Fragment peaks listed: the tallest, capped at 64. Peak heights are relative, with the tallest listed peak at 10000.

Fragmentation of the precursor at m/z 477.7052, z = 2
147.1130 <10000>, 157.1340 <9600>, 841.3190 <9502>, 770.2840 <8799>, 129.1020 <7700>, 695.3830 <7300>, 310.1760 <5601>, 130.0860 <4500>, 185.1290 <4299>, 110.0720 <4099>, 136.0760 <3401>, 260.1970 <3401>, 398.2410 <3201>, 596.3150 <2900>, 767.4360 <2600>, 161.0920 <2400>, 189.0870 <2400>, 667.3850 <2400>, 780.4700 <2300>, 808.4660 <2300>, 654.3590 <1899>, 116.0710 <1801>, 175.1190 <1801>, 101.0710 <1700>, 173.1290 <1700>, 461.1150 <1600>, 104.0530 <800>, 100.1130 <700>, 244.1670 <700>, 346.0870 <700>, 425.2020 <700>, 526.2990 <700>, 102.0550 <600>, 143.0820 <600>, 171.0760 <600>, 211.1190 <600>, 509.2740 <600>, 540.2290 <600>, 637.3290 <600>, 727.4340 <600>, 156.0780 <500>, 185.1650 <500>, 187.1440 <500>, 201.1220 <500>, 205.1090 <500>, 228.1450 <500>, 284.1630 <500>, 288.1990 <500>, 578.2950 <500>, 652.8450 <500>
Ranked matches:
1. LADDDDYK	firm, 99%
Formula: C40H59N9O18 | Calculated mass: 953.3978 Da | Explained intensity: 54% | Cleavages seen: 6 of 7 | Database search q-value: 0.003 | Protein: Spectrin alpha chain, erythrocytic 1 (Spta1, P08032) | Position in protein: 602-609 | Neutral mass: 953.396 Da
Peak annotations: 129.1020 [y1-H2O], 130.0860 [y1-NH3], 136.0760 [imm Y], 147.1130 [y1], 157.1340 [a2], 185.1290 [b2], 310.1760 [y2], 346.0870 [int(DDD)], 425.2020 [y3], 461.1150 [int(DDDD)], 540.2290 [y4], 770.2840 [y6], 841.3190 [y7]

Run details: Organism: Mus musculus. The sample: material: brain. Protease: trypsin. The mass spectrometer was Q Exactive.